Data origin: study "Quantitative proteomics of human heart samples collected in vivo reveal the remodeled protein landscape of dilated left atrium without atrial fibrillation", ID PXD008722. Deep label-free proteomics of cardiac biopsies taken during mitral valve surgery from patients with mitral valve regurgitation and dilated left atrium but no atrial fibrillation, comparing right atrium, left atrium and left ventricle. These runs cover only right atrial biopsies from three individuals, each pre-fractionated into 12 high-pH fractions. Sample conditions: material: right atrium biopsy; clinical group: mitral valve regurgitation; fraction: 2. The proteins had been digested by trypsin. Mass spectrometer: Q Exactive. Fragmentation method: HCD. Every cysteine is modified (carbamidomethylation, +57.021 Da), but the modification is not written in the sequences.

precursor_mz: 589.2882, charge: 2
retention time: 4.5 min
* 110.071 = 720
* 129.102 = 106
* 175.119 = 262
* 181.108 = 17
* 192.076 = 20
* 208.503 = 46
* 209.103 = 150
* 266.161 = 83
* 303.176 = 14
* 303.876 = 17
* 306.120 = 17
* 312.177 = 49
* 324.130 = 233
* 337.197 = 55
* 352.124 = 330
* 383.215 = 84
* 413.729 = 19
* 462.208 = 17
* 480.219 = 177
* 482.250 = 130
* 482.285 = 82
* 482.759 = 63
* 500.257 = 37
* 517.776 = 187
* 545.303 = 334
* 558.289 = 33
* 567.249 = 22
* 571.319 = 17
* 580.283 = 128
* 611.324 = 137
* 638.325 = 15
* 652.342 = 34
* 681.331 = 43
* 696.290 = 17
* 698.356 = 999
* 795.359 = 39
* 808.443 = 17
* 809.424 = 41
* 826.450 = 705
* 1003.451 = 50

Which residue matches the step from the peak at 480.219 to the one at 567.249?
They sit 87.030 apart, and that matches serine (S) (residue mass 87.032).

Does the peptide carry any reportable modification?
Yes, this peptide carries formylation on the N-terminus.

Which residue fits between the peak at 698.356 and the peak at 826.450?
The separation is 128.094, consistent with lysine (K) at residue mass 128.095.

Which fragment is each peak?
110.07	imm H
175.12	y1
181.11	int(AH-CO)
209.10	int(AH)
266.16	int(HK)
312.18	y2
324.13	a3
337.20	int(AHK)
352.12	b3
383.22	y3
413.73	y7²⁺
462.21	b4-H2O
480.22	b4
482.29	y4
517.78	y9²⁺
567.25	b5
580.28	precursor-H2O²⁺
611.32	y5
681.33	y6-NH3
696.29	b6
698.36	y6
795.36	b7
808.44	y7-H2O
809.42	y7-NH3
826.45	y7
1003.45	b9

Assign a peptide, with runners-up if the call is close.
[+27.9949]-DAHKSEVAHR [very likely]

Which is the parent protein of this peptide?
Albumin (ALB, P02768), residues 25 to 34.

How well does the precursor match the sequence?
With a calculated m/z of 589.2891, the error comes to -1.5 ppm.